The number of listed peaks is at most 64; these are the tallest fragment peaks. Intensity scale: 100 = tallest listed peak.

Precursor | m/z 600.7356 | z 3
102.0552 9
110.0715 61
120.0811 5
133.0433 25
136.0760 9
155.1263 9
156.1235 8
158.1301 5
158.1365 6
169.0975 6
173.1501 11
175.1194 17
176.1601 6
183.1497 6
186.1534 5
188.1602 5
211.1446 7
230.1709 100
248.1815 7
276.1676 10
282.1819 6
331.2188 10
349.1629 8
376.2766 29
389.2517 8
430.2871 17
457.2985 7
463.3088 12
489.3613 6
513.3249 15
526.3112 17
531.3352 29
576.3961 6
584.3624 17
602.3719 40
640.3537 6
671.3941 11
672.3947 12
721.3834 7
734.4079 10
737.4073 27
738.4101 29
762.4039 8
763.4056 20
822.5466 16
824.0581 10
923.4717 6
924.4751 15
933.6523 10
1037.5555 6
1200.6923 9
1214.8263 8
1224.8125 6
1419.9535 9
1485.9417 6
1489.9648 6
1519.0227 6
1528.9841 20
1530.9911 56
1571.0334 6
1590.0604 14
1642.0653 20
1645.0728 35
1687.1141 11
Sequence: IPAVK[TMT6plex]EK[TMT6plex]ISK[TMT6plex], 90%
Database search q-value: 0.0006
Source protein: Heat shock 70 kDa protein 4 (HSPA4, P34932)
Measured neutral mass: 1799.185 Da
Explained peaks: 102.0552 -> imm(E), 183.1497 -> a2, 211.1446 -> b2, 230.1709 -> tag ion, 282.1819 -> b3, 376.2766 -> y1, 463.3088 -> y2, 576.3961 -> y3, 933.6523 -> y4, 1224.8125 -> b7, 1419.9535 -> y6, 1519.0227 -> y7, 1590.0604 -> y8, 1687.1141 -> y9

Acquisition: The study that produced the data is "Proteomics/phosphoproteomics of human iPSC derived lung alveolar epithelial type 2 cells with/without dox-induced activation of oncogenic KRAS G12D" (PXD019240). Material from Homo sapiens was analysed. Sample conditions: strain: iPSC line with NKX2-1 GFP and SFTPC tdTomato reporters; material: iPSC-derived alveolar epithelial type 2 cells; genotype: doxycycline-inducible KRAS G12D in AAVS1; extract: whole proteome; tmt mix: doxycycline vs vehicle. Cleaved with trypsin. The spectra were recorded on Q Exactive HF-X. Fragment m/z values are singly charged equivalents where a charge could be assigned, and as recorded otherwise.